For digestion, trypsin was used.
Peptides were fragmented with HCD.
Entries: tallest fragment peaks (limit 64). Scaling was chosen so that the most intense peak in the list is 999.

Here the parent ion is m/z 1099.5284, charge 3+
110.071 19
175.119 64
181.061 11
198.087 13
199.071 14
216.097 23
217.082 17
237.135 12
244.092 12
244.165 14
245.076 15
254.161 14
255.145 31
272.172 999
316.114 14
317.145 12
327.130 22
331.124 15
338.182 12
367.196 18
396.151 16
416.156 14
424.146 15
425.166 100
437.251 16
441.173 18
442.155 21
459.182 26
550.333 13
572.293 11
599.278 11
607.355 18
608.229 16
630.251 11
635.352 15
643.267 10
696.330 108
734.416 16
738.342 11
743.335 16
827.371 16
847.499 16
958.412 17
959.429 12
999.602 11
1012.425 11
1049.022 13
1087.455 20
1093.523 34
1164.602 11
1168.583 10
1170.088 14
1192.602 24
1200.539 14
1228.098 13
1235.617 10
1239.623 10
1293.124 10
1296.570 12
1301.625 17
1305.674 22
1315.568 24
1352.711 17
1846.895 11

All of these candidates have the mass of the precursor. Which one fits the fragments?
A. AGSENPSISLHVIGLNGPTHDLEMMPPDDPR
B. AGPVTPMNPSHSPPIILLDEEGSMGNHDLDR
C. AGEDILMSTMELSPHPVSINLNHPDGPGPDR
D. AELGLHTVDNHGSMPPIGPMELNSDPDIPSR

The answer is A. Series b and y, matched ions: 18 for A, 1 for B, 1 for C and 1 for D.

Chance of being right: 99%
Fragment assignments:
y1 175.12
y2 272.17
y5 599.28
y6 696.33
y7 827.37
y8 958.41
y9 1087.46
y10 1200.54
y11 1315.57
b3 216.10
b5 459.18
b7 643.27
b11 1093.52
b12 1192.60
b13 1305.67
b21^2 1049.02
b23^2 1170.09
b24^2 1235.62
y2-H2O 254.16
y2-NH3 255.15
y17-NH3^2 959.43
b3-H2O 198.09
b4-H2O 327.13
b5-H2O 441.17
b5-NH3 442.16
b8-H2O 738.34
a12 1164.60
int. SE-H2O 199.07
int. SE 217.08
int. HV 237.14
int. EN 244.09
int. SEN 331.12
int. SLH 338.18
int. PPDD 425.17
int. SLHV 437.25
int. PSISLH 635.35
immonium H 110.07